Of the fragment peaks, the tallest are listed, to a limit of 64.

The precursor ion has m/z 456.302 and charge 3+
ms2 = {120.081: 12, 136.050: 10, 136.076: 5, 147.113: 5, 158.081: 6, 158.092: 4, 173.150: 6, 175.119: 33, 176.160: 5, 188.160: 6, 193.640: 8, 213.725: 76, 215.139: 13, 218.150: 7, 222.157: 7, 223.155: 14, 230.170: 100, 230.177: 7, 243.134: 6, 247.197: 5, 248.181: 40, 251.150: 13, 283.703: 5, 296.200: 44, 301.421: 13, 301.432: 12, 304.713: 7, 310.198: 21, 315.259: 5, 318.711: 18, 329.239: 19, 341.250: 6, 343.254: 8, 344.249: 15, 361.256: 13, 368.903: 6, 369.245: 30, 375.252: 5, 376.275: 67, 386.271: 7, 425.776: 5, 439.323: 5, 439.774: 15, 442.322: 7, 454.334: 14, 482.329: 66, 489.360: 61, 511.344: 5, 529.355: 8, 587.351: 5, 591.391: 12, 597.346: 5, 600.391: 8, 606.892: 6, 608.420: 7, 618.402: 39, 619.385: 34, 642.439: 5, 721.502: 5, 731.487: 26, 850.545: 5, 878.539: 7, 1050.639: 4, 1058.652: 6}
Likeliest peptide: (tmt)-RLHLELK(tmt) (prob. 60%); (tmt)-RIHLEIK(tmt) (prob. 35%)
These differ only by I and L, which have the same mass.
Measured neutral mass: 1365.884 Da
Annotation (first sequence):
193.640	b(1)(2+)
230.170	intact tag
310.198	b(3)-NH3(2+)
318.711	b(3)(2+)
375.252	b(4)(2+)
376.275	y(1)
386.271	b(1)
439.774	b(5)(2+)
482.329	b(2)-NH3
489.360	y(2)
600.391	y(3)-H2O
608.420	a(3)
618.402	y(3)
619.385	b(3)-NH3
731.487	y(4)
850.545	a(5)
878.539	b(5)

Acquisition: The specimen is from Mus musculus. Protein digestion was performed with trypsin. Run on Q Exactive HF, fragmented with HCD.